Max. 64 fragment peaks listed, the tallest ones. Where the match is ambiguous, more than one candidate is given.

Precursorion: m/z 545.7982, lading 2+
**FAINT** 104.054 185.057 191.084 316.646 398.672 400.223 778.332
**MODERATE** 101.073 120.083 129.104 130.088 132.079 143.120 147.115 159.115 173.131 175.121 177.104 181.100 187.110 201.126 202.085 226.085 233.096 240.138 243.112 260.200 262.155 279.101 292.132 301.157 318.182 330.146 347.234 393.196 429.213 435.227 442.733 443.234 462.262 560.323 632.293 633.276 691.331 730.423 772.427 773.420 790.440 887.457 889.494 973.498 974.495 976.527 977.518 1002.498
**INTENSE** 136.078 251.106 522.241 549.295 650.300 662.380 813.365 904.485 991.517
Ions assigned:
y1 +K 147.12
y2 +L 260.20
y3 +S 347.23
y4 +D 462.26
y5 +S 549.30
y6 +L 662.38
y7 +Q 790.44
y8 +N 904.49
y9 +S 991.52
b2 +VS 187.11
b3 +N 301.16
b4 +Q 429.21
y1-H2O 129.10
y1-NH3 130.09
y7-H2O 772.43
y7-NH3 773.42
y8-NH3 887.46
y9-NH3 974.50
a2 159.12
internal SNQ 330.15
internal SNQL 443.23
immonium Q 101.07
Interpretation: VSNQLSDSLK
Estimated confidence: 0.75
Close rivals: VSNQISDSLK [0.25]
Mass alone cannot separate the I and L versions.
Measured neutral mass: 1089.582 Da
Probable co-eluting peptide: DYYQEMSR (2+), giving y1 175.12, y2 262.16, b2 279.10, y3 393.20, y4 522.24, y5 650.30, y6 813.37

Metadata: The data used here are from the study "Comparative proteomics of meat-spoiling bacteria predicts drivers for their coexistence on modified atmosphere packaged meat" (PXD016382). The sample: material: bacterial cells; medium: meat simulation medium; time: exponential growth phase. Cleaved with trypsin. Instrument = Q Exactive HF-X; fragmentation = HCD.